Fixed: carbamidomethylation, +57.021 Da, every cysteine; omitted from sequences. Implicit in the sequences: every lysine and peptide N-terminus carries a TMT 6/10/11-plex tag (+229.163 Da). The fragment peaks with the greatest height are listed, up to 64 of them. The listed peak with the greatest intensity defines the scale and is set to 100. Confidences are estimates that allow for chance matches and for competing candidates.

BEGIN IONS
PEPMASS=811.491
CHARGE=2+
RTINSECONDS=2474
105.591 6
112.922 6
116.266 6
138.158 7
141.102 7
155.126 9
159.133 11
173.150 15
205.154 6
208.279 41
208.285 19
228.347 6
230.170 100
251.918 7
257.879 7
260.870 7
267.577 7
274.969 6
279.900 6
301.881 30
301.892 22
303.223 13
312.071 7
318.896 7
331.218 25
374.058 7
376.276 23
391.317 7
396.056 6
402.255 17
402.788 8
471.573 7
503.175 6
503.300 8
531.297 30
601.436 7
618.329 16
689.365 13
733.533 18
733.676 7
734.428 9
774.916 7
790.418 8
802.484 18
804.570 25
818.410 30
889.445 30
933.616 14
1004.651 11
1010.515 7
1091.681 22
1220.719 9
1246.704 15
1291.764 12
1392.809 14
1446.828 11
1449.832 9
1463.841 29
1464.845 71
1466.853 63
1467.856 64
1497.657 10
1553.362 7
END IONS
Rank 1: TAESAEAKK
Reliability: 99%
PTMs: only the fixed ones
Elemental formula: C62[13C]12H127N14[15N]3O22
Intensity explained: 43%
Bond coverage: 8 of 8
Source protein: Titin (Ttn, A0A5K1VVQ9)
Position in protein: 34745-34753
Protein's organism: Mus musculus
Precursor neutral mass: 1620.967 Da
Stretches of unproven order: none
Identified fragments: 230.170: intact tag; 531.297: b3; 818.410: b6; 889.445: b7; 804.570: y3; 331.218: b1; 376.276: y1; 1091.681: y6; 733.533: y2; 802.484: prec-18^2+; 402.255: b2; 618.329: b4; 1246.704: b8; 933.616: y4; 303.223: a1; 689.365: b5; 1291.764: y8; 1004.651: y5; 1220.719: y7; 790.418: a6; 503.300: a3

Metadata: The material is from Mus musculus. Conditions of this sample: material: heart; mixed conditions: sexes and strains or genotypes in one TMT set; fraction: 3. Proteins were cut into peptides with trypsin. The peptide ions were fragmented by HCD; the mass spectrometer was Q Exactive HF.